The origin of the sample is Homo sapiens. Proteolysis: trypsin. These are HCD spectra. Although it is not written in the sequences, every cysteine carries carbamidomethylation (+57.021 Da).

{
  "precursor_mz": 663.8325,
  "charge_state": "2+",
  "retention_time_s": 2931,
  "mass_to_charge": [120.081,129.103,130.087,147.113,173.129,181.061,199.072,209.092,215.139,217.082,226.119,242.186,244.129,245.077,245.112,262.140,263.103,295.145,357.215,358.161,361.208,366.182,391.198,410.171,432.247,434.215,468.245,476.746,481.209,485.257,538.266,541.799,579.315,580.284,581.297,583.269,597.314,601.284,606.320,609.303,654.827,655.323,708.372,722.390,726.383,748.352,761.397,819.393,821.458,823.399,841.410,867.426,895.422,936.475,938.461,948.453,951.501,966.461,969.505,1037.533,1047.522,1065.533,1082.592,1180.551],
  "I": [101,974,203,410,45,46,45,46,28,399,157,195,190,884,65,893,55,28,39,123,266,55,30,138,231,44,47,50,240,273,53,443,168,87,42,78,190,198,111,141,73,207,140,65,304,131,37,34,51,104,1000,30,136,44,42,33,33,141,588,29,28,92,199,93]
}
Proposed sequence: DELKDFFAVDK
Probability: 99%
Modified residues: none; Formula: C61H91N13O20; Matched intensity: 92%; Cleavages seen: 10 of 10; Measured neutral mass: 1325.650 Da; Residues whose order the peaks leave open: none
Labelled peaks: 147.113 y1, 262.140 y2, 361.208 y3, 432.247 y4, 579.315 y5, 726.383 y6, 841.410 y7, 969.505 y8, 485.257 y8++, 1082.592 y9, 541.799 y9++, 606.320 y10++, 245.077 b2, 358.161 b3, 601.284 b5, 748.352 b6, 895.422 b7, 966.461 b8, 1065.533 b9, 1180.551 b10, 129.103 y1-H2O, 130.087 y1-NH3, 244.129 y2-H2O, 245.112 y2-NH3, 708.372 y6-H2O, 823.399 y7-H2O, 951.501 y8-H2O, 476.746 y8-NH3++, 597.314 y10-H2O++, 468.245 b4-H2O, 583.269 b5-H2O, 948.453 b8-H2O, 1047.522 b9-H2O, 217.082 a2, 867.426 a7, 938.461 a8, 1037.533 a9, 654.827 precursor-H2O++, 655.323 precursor-NH3++, 242.186 LK internal, 263.103 DF internal, 295.145 FF internal, 357.215 LKD internal, 366.182 FFA internal, 391.198 KDF internal, 410.171 DFF internal, 481.209 DFFA internal, 538.266 KDFF internal, 120.081 imm. F